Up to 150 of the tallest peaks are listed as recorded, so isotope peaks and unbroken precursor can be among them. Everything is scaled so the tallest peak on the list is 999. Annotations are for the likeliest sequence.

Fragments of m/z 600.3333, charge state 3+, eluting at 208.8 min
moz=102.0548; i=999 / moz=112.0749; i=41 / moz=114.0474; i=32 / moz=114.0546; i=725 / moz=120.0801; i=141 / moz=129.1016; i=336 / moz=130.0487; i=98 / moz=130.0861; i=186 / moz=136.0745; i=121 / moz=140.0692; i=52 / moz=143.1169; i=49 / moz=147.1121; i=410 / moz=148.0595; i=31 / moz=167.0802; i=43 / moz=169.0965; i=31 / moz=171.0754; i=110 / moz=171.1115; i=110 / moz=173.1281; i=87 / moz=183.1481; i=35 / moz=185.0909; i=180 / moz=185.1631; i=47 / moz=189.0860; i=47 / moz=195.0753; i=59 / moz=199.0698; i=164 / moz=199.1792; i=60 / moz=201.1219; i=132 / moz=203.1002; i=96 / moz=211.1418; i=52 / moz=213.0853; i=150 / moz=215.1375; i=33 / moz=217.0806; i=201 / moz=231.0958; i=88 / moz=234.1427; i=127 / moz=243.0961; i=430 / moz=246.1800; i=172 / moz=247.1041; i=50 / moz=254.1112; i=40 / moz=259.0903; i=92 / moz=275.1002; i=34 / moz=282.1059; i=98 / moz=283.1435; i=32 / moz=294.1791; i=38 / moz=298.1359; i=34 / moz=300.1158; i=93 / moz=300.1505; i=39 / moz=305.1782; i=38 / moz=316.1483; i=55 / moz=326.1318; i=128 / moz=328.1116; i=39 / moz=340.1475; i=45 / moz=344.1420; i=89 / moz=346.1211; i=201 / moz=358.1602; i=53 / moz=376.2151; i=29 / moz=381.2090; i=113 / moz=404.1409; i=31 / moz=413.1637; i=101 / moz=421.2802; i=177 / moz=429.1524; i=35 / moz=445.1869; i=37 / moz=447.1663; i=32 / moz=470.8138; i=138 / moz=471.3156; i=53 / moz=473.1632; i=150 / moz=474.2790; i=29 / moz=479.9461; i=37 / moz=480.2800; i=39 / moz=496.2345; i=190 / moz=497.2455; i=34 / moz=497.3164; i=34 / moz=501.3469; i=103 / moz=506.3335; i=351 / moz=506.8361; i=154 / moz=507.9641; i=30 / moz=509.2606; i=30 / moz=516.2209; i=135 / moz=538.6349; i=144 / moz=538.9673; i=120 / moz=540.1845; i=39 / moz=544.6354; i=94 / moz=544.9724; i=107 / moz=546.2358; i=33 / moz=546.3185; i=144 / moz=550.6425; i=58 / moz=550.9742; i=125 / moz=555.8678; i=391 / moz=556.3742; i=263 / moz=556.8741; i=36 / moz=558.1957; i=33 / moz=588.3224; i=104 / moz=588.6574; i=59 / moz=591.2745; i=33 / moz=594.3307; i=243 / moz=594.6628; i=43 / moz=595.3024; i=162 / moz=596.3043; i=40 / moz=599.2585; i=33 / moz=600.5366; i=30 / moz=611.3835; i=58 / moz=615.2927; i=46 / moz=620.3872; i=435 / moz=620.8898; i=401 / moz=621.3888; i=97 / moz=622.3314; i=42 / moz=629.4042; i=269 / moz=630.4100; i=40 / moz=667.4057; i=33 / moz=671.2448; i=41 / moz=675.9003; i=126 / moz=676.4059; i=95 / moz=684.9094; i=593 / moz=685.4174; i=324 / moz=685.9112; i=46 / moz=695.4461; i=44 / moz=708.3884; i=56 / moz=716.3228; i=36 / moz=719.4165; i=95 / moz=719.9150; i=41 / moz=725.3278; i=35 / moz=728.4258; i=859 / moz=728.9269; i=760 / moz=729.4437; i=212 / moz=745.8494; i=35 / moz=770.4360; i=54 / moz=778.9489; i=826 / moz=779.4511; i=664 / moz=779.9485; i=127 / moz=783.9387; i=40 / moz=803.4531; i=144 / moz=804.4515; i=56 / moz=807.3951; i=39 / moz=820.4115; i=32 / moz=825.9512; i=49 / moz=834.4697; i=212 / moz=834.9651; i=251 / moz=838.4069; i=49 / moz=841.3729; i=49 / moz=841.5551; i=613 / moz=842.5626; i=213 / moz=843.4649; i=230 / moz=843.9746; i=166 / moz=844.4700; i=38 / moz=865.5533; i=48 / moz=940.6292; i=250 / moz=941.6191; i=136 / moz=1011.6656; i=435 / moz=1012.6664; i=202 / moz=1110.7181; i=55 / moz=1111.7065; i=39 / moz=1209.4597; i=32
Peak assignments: 102.0548 immonium E, 728.4258 y13++, 778.9489 y14++, 728.9269 y13++ isotope, 114.0546 b1, 779.4511 y14++ isotope, 841.5551 y7, 684.9094 y12++, 620.3872 y11++, 1011.6656 y9, 243.0961 b2, 147.1121 y1, 620.8898 y11++ isotope, 555.8678 y10++, 506.3335 y9++, 129.1016 y1-H2O, 685.4174 y12++ isotope, 629.4042 y5, 556.3742 y10++ isotope, 834.9651 y15-NH3++, 940.6292 y8, 594.3307 parent-H2O+++, 843.4649 y15++, 842.5626 y7 isotope, 834.4697 y15-H2O++, 1012.6664 y9 isotope, 346.1211 SEE internal, 217.0806 SE internal, 130.0861 y1-NH3, 421.2802 y7++, 246.1800 y2, 199.0698 SE-H2O internal, 506.8361 y9++ isotope, 213.0853 ET-H2O internal, 470.8138 y8++, 326.1318 b3-H2O, 779.9485 y14++ 2nd isotope, 675.9003 y12-H2O++, 171.0754 TS-H2O internal, 171.1115 VA internal, 501.3469 y4, 413.1637 b4-H2O, 621.3888 y11++ 2nd isotope, 203.1002 ET-CO internal, 719.4165 y13-H2O++, 676.4059 y12-H2O++ isotope, 259.0903 EE internal, 344.1420 b3, 231.0958 ET internal, 173.1281 y3++, 611.3835 y11-H2O++, 1110.7181 y10, 316.1483 a3, 770.4360 y14-NH3++, 471.3156 y8++ isotope, 358.1602 EEV internal, 143.1169 VA-CO internal, 189.0860 TS internal, 340.1475 EEV-H2O internal, 594.6628 parent-H2O+++ isotope, 719.9150 y13-H2O++ isotope, 671.2448 b6-H2O, 630.4100 y5 isotope, 328.1116 SEE-H2O internal, 445.1869 SEEV internal, 556.8741 y10++ 2nd isotope, 497.3164 LVQR internal, 447.1663 ETSE internal
Hits:
1. (ac)-AETSEEVAVLVQRVVK [secure]
Modified residues: acetylation on the N-terminus | Elemental formula: C78H135N21O27 | Share of listed intensity explained: 74% | Bond coverage: 14 of 15 | Species: Homo sapiens | Neutral mass: 1797.978 Da | Stretches of unproven order: L10-V11

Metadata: The sample under study is from Homo sapiens. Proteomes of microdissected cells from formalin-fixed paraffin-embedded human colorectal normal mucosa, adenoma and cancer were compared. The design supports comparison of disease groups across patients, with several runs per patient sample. Proteins were proteolysed with trypsin. Ion dissociation was performed by HCD.